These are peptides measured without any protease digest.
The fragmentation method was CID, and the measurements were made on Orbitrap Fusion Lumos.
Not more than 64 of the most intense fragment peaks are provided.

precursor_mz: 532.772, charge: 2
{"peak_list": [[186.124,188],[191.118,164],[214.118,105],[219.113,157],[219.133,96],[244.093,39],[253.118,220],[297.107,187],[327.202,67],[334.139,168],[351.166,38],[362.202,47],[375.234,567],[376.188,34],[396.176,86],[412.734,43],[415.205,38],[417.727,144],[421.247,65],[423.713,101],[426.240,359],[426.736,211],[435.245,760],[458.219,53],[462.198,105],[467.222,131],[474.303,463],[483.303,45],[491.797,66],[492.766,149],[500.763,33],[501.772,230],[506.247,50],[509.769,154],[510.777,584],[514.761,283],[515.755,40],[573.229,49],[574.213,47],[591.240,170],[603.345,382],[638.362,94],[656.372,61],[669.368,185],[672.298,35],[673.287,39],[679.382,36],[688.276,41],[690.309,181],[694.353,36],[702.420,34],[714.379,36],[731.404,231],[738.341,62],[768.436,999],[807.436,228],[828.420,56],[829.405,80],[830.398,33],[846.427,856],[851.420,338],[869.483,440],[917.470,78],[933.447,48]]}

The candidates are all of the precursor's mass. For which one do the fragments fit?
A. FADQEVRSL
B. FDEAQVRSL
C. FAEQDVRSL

(A)

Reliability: 99%
Peak labels:
- 191.118: a2
- 219.113: b2
- 219.133: y2
- 334.139: b3
- 375.234: y3
- 415.205: y7-NH3++
- 423.713: b7++
- 458.219: b8-H2O++
- 462.198: b4
- 467.222: b8++
- 474.303: y4
- 573.229: b5-H2O
- 574.213: b5-NH3
- 591.240: b5
- 603.345: y5
- 672.298: b6-H2O
- 673.287: b6-NH3
- 690.309: b6
- 714.379: y6-NH3
- 731.404: y6
- 828.420: y7-H2O
- 829.405: y7-NH3
- 917.470: y8
- 933.447: b8